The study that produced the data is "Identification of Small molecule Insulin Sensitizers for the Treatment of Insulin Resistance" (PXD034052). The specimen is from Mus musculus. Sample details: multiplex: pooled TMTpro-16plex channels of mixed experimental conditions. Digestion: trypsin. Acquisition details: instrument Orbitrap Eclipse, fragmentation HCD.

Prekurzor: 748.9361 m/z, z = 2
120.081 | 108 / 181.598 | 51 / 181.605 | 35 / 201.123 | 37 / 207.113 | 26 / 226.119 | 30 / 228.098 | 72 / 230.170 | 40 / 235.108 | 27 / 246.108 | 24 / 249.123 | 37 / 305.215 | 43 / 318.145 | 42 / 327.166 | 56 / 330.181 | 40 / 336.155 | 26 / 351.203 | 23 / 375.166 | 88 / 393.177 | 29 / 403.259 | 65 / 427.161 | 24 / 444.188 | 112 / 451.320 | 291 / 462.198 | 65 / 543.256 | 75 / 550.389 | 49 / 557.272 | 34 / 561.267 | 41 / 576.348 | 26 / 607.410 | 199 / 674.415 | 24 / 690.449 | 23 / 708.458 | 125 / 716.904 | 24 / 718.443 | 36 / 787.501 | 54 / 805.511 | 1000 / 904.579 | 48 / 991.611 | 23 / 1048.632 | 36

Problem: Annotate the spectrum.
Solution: y1 +K[TMTpro] = 451.320; y2 +V = 550.389; y3 +G = 607.410; y4 +T = 708.458; y5 +P = 805.511; y6 +V = 904.579; y7 +S = 991.611; y8 +G = 1048.632; b2 +IS = 201.123; y4-H2O = 690.449; y5-H2O = 787.501; b3-H2O = 330.181; SF-CO internal = 207.113; TGS-H2O internal = 228.098; SF internal = 235.108; TGS internal = 246.108; FT internal = 249.123; SFT-H2O internal = 318.145; SFT internal = 336.155; SFTG internal = 393.177; imm. F = 120.081; cleaved tag = 305.215

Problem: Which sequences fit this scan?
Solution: ISFTGSVPTGVK[TMTpro]
Probability: 99%

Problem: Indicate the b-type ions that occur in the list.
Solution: b2.

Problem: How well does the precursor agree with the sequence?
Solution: We calculate m/z 748.9358, so the error is +0.4 ppm.

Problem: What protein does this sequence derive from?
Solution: 4-trimethylaminobutyraldehyde dehydrogenase (Aldh9a1, Q9JLJ2), residues 228 to 239.